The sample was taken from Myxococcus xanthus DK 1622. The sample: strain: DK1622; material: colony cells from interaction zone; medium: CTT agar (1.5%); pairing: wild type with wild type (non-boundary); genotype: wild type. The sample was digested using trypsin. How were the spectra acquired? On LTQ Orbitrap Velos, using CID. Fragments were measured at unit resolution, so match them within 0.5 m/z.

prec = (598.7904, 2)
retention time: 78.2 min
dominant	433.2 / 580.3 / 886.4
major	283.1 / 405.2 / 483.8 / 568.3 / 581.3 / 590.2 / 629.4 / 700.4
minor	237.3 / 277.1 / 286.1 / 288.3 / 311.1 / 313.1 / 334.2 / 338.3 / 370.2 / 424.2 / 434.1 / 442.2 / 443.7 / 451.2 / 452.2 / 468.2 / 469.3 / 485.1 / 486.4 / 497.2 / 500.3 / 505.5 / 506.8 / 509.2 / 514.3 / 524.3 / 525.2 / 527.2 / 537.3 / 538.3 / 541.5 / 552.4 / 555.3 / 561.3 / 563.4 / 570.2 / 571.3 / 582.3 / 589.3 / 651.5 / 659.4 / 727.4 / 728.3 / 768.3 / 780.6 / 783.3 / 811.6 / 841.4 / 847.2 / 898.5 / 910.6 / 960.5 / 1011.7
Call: FYWAPDEIR
Match confidence: almost certain
Formula: C58H77N13O15
Calculated mass: 1195.5662 Da
Precursor error: +0.0 ppm
Matched intensity: 30%
Backbone bonds with an ion: 5 of 8
Protein: Phosphate-selective porin O and P (MXAN_0562, Q1DEU2)
Position in protein: 225-233
Protein's organism: Myxococcus xanthus
Neutral mass: 1195.566 Da
What each peak is:
288.3  y2
629.4  y5
700.4  y6
886.4  y7
443.7  y7^2
525.2  y8^2
311.1  b2
497.2  b3
568.3  b4
514.3  y4-H2O
283.1  a2